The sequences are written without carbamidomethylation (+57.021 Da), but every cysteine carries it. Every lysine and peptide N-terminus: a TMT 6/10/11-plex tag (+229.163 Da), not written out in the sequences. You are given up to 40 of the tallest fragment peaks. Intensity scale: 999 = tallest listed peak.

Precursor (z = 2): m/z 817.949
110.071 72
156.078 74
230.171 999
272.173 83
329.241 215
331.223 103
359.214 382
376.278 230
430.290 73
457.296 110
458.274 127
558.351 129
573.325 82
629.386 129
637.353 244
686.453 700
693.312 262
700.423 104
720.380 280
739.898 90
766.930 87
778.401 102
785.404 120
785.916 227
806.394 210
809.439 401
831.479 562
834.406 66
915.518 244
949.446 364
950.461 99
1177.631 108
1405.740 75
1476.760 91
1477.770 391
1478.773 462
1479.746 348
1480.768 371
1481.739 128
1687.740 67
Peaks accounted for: 230.171 = tag ion; 272.173 = y2; 331.223 = a1; 359.214 = b1; 430.290 = a2; 458.274 = b2; 686.453 = y4; 720.380 = b4; 809.439 = parent-NH3(2+); 834.406 = b5; 915.518 = y6; 949.446 = b6; 1177.631 = y8
Match: EVFDNDGKPR
Confidence: 99%
PTMs: only the fixed ones | Formula: C66[13C]8H117N17[15N]2O22 | Theoretical neutral mass: 1633.8830 Da | Cleavages seen: 6 of 9 | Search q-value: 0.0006 | Residues whose order the peaks leave open: F3-D4, G7-K8, P9-R10

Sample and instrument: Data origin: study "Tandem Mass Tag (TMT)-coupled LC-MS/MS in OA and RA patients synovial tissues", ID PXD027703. The sample was obtained from Homo sapiens. Synovial tissue lysed in SDT buffer (SDS, Tris, DTT), trypsin digestion, TMT labelling, high pH reversed-phase fractionation into fractions, LC-MS/MS on Q Exactive. Sample details: run type: fraction series; material: synovial tissue; mixed groups: rheumatoid arthritis pools and osteoarthritis pools; extract: high pH reversed-phase peptide fraction. Protein digestion was performed with trypsin. Instrument used: Q Exactive. Fragmentation used: HCD.